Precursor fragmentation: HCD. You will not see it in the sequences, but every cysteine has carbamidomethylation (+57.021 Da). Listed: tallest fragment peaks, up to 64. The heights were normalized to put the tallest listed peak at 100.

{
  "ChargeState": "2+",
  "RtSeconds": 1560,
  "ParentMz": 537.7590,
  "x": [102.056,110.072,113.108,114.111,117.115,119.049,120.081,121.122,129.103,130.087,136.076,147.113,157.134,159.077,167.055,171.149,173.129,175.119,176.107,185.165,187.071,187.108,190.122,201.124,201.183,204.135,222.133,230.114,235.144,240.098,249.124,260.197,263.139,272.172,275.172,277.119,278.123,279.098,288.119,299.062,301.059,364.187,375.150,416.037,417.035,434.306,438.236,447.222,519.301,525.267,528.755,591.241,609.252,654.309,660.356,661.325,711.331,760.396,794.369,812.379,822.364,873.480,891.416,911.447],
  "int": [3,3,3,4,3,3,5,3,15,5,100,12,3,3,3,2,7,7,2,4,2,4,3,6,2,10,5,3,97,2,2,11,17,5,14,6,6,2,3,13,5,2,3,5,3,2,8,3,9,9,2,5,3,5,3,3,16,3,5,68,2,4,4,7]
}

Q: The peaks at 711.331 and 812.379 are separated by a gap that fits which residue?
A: The gap equals 101.048 and corresponds to threonine (T), which has a residue mass of 101.048.

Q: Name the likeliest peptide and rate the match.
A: YVTGESYAGK
Estimated confidence: 99%

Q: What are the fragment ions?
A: imm. E = 102.056, y1-H2O = 129.103, y1-NH3 = 130.087, imm. Y = 136.076, y1 = 147.113, internal TG = 159.077, internal VT-CO = 173.129, internal GE = 187.071, y2-NH3 = 187.108, internal VT = 201.124, y2 = 204.135, a2 = 235.144, b2 = 263.139, y3 = 275.172, internal TGE = 288.119, b3 = 364.187, internal TGES = 375.150, y4 = 438.236, y9-H2O(2+) = 447.222, y5 = 525.267, parent-H2O(2+) = 528.755, y6 = 654.309, y7 = 711.331, y8-H2O = 794.369, y8 = 812.379, y9 = 911.447

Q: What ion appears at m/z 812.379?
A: That's y8 at m/z 812.379, in other words the last 8 residues (TGESYAGK), charge 1+.

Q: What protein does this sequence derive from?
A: Probable serine carboxypeptidase CPVL (CPVL, Q9H3G5), residues 199 to 208.